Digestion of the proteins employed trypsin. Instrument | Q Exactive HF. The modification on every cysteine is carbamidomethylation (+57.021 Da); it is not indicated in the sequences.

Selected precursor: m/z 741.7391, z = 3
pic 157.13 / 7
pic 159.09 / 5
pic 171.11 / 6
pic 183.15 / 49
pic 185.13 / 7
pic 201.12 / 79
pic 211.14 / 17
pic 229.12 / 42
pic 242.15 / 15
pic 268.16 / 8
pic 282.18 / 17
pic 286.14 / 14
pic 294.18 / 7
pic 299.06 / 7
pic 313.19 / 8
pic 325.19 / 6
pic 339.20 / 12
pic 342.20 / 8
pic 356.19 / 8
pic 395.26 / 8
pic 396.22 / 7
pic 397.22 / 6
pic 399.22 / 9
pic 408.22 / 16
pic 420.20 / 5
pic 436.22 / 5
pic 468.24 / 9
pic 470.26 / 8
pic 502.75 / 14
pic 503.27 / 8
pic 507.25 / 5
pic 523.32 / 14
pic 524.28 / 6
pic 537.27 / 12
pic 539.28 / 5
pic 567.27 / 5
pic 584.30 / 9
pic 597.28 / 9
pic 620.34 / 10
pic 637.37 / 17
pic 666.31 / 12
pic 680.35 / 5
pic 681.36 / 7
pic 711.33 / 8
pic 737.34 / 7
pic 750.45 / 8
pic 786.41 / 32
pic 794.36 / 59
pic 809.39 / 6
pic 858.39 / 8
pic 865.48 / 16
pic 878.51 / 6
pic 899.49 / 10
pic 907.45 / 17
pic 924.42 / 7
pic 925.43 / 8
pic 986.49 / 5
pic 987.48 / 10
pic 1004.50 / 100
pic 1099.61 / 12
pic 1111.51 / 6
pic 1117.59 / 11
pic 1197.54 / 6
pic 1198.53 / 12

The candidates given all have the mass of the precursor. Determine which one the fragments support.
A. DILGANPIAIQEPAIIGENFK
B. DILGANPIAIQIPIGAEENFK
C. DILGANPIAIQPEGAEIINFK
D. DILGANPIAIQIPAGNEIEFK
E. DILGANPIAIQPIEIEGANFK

It's B: DILGANPIAIQIPIGAEENFK. The counts of b and y ions that match are 11 for A, 17 for B, 10 for C, 12 for D and 11 for E.

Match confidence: very strong, 99%
Annotation: {"1004.50": "y9", "201.12": "a2", "794.36": "y7", "183.15": "internal PI-28", "229.12": "b2", "211.14": "internal PI", "907.45": "y8", "282.18": "internal PIA", "865.48": "b9", "408.22": "y3", "242.15": "internal IQ", "502.75": "y9^2", "523.32": "internal PIAIQ", "339.20": "internal QIP", "537.27": "y4", "666.31": "y5", "1117.59": "y10", "987.48": "y9-17", "468.24": "internal PIGAE", "597.28": "internal PIGAEE", "584.30": "b6", "399.22": "b4", "356.19": "internal LGAN", "268.16": "internal PIG", "395.26": "internal PIAI", "342.20": "b3", "313.19": "internal AIQ", "470.26": "b5", "681.36": "b7", "294.18": "y2", "396.22": "internal ANPI", "737.34": "y6", "157.13": "internal IA-28", "185.13": "internal IA", "325.19": "internal NPI", "986.49": "y9-18"}
Probable second peptide in the scan: LGISWDEFIGMGR/2 at m/z 740.87, with b2 171.11, y4 420.20, y6 680.35, y7 809.39, y8 924.42, y10 1197.54